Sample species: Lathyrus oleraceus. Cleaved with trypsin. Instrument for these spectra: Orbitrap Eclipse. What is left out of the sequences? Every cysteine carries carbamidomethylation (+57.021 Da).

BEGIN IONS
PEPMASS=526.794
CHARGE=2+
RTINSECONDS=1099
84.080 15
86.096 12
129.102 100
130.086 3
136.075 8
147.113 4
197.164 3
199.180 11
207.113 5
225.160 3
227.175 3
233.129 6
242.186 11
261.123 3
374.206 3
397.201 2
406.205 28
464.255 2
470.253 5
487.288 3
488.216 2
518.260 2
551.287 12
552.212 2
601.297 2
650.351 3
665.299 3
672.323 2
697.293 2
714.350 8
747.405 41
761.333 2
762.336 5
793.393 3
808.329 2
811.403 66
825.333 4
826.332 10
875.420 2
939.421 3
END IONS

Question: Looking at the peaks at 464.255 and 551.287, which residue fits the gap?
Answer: The gap amounts to 87.032; the matching residue is serine (S) at residue mass 87.032.

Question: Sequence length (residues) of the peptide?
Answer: Number of residues: 9.

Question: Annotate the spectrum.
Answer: 147.113 [y1 +K], 464.255 [y4 +GM(ox)L], 551.287 [y5 +S], 714.350 [y6 +Y], 811.403 [y7 +P], 406.205 [y7^2], 470.253 [y8^2 +K], 242.186 [b2 +LK], 793.393 [b7], 397.201 [b7^2], 129.102 [y1-H2O], 130.086 [y1-NH3], 487.288 [y5-CH4SO], 650.351 [y6-CH4SO], 747.405 [y7-CH4SO], 374.206 [y7-CH4SO^2], 225.160 [b2-NH3], 233.129 [internal-PY-CO], 261.123 [internal-PY], 552.212 [internal-PYSGM(ox)], 665.299 [internal-PYSGM(ox)L], 84.080 [immonium K-NH3], 86.096 [immonium L/I], 136.075 [immonium Y]

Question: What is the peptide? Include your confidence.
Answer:
#1 LKPYSGM(ox)LK	almost certain

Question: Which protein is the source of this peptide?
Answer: Saccharopine dehydrogenase NADP binding domain-containing protein (KIW84_074118, A0A9D4VRV3, Pisum sativum), residues 263 to 271.